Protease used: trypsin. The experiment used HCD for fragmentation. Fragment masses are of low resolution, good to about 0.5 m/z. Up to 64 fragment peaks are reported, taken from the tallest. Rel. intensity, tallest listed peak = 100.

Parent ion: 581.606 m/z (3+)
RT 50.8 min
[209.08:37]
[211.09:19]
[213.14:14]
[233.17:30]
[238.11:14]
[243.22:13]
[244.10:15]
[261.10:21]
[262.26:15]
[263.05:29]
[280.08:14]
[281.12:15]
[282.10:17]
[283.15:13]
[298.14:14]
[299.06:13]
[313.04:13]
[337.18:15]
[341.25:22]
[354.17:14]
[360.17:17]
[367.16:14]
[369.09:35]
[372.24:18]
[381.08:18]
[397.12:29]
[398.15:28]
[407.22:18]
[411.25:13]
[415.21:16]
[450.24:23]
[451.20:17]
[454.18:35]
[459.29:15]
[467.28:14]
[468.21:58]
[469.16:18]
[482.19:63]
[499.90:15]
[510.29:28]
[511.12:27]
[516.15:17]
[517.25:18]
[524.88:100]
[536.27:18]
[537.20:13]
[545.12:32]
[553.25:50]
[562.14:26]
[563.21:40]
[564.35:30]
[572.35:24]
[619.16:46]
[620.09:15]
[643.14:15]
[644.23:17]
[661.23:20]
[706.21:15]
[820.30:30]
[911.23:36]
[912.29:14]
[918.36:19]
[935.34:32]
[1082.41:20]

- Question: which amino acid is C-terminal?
  Residue: lysine (K).

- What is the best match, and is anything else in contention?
  QGNDFVFDNSPDFLK
How sure: 99%
Alternatives: none close

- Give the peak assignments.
  397.12 b4-H2O | 407.22 y3 | 415.21 b4 | 468.21 y8++ | 510.29 b9-H2O++ | 545.12 b5-NH3 | 562.14 b5 | 563.21 b10++ | 619.16 y5 | 620.09 y5 isotope | 643.14 b6-H2O | 644.23 b6-NH3 | 661.23 b6 | 706.21 y6 | 820.30 y7 | 935.34 y8 | 1082.41 y9

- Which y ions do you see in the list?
  y3, y5, y6, y7, y8 and y9.

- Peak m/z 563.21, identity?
  Peak at m/z 563.21, assigned b10++: the first 10 residues (QGNDFVFDNS), charge 2+.